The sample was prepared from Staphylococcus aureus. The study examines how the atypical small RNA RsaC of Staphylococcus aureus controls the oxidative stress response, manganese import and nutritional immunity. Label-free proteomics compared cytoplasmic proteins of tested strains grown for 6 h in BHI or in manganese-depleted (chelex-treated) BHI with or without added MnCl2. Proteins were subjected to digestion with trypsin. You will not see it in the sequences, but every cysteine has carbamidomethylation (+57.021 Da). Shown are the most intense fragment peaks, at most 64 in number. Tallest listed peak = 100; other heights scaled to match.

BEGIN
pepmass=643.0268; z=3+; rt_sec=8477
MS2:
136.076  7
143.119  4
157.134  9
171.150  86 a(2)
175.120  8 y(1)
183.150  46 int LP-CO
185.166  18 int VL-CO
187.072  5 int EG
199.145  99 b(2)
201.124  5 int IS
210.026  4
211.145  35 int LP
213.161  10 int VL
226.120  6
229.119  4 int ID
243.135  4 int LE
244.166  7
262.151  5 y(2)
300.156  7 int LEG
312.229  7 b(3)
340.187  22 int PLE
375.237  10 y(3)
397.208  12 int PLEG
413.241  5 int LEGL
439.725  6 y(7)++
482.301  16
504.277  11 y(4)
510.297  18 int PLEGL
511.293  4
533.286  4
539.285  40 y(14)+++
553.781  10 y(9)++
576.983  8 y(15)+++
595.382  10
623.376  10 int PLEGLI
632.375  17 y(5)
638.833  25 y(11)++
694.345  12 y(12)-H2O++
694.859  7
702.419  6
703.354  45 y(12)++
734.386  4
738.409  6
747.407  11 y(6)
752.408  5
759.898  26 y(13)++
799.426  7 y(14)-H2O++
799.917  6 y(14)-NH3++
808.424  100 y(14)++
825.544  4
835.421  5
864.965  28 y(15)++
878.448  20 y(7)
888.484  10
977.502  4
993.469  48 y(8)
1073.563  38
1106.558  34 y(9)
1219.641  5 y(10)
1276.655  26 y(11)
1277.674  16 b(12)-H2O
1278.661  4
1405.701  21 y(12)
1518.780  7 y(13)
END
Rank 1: VVLPLEGLIDMDKEISR
Certainty: 99%
Calculated monoisotopic mass: 1926.0496 Da
Matched intensity: 85%
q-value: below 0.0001
Taxon: Staphylococcus aureus
Order not shown by the fragments: none